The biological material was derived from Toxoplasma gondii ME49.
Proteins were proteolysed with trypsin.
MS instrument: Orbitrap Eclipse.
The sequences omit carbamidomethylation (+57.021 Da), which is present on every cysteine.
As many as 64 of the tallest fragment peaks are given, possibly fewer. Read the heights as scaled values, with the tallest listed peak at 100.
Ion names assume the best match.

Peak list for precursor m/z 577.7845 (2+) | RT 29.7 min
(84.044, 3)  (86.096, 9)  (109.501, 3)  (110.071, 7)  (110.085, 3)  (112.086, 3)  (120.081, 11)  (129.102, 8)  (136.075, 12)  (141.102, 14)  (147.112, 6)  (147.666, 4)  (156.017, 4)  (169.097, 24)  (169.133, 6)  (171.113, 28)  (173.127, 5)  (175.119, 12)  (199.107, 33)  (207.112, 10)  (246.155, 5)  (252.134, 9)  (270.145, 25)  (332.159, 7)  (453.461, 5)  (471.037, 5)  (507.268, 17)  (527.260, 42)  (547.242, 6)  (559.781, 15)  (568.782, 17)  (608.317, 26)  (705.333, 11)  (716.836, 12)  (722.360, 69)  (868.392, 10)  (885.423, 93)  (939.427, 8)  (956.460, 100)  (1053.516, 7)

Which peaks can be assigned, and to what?
y1 +R 175.119
y2 +A 246.155
y4 +FN 507.268
y5 +T 608.317
y6 +N 722.360
y7 +Y 885.423
y8 +A 956.460
y9 +P 1053.516
y9++ 527.260
b2 +TP 199.107
b3 +A 270.145
y6-NH3 705.333
y7-NH3 868.392
y8-NH3 939.427
b3-H2O 252.134
a2 171.113
precursor-H2O++ 568.782
int(PA-CO) 141.102
int(PA) 169.097
int(PAY) 332.159
imm R-NH3 112.086
imm F 120.081
imm Y 136.075

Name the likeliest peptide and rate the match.
TPAYNTFNAR
Est. probability: 99%

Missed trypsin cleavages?
No.

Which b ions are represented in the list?
b2 and b3.

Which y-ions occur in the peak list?
y1, y2, y4, y5, y6, y7, y8 and y9.